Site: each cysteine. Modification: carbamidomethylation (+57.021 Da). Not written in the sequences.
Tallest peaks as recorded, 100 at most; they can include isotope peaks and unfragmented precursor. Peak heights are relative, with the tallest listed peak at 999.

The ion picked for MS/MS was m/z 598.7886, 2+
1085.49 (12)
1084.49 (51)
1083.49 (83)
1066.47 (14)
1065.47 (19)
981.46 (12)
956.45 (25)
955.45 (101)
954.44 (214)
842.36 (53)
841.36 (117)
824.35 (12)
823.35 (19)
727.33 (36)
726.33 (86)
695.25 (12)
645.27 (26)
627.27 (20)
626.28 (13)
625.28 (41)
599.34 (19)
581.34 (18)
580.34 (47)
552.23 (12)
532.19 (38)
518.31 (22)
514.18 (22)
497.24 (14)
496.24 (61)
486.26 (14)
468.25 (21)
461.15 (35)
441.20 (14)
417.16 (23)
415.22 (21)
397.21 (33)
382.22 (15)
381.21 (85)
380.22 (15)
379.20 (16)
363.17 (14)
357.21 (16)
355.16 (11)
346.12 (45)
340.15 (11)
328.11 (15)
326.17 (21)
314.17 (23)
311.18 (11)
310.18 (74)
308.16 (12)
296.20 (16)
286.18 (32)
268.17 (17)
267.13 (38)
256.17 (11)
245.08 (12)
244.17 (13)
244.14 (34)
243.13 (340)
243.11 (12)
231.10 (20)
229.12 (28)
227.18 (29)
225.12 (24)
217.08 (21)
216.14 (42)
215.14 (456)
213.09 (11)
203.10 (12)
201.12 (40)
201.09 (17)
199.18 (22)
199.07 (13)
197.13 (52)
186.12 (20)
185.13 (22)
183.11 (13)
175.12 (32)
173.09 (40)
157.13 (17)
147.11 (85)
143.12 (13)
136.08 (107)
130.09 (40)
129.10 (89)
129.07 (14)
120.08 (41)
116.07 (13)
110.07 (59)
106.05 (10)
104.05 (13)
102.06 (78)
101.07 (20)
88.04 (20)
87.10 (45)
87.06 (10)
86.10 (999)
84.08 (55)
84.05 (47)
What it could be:
#1 IELDTEDAYK, probability 0.99
Formula: C52H81N11O21 | Precursor error: +1.5 ppm | Matched intensity: 78% | Bonds covered: 9 of 9 | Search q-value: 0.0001 | Observed mass: 1195.563 Da
Annotation:
m/z 86.10: immonium L/I
m/z 215.14: a2
m/z 243.13: b2
m/z 954.44: y8
m/z 841.36: y7
m/z 136.08: immonium Y
m/z 955.45: y8 13C
m/z 129.10: y1-H2O
m/z 726.33: y6
m/z 147.11: y1
m/z 381.21: y3
m/z 1083.49: y9
m/z 102.06: immonium E
m/z 310.18: y2
m/z 496.24: y4
m/z 84.08: immonium K-NH3
m/z 842.36: y7 13C
m/z 1084.49: y9 13C
m/z 84.05: immonium E-H2O
m/z 87.10: immonium L/I 13C
m/z 346.12: internal DTE
m/z 216.14: a2 13C
m/z 625.28: y5
m/z 201.12: internal LD-CO
m/z 130.09: y1-NH3
m/z 727.33: y6 13C
m/z 461.15: internal DTED
m/z 244.14: b2 13C
m/z 229.12: internal LD
m/z 956.45: y8 13C2
m/z 225.12: b2-H2O
m/z 417.16: internal TEDA
m/z 217.08: internal DT
m/z 88.04: immonium D
m/z 231.10: internal TE
m/z 1065.47: y9-H2O
m/z 823.35: y7-H2O
m/z 382.22: y3 13C
m/z 328.11: internal DTE-H2O
m/z 1066.47: y9-H2O 13C
m/z 497.24: y4 13C
m/z 626.28: y5 13C
m/z 199.07: internal DT-H2O
m/z 203.10: internal TE-CO
m/z 824.35: y7-H2O 13C
m/z 245.08: internal ED
m/z 1085.49: y9 13C2
m/z 311.18: y2 13C
m/z 213.09: internal TE-H2O

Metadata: Proteins were cut into peptides with trypsin. Spectra were acquired by HCD fragmentation.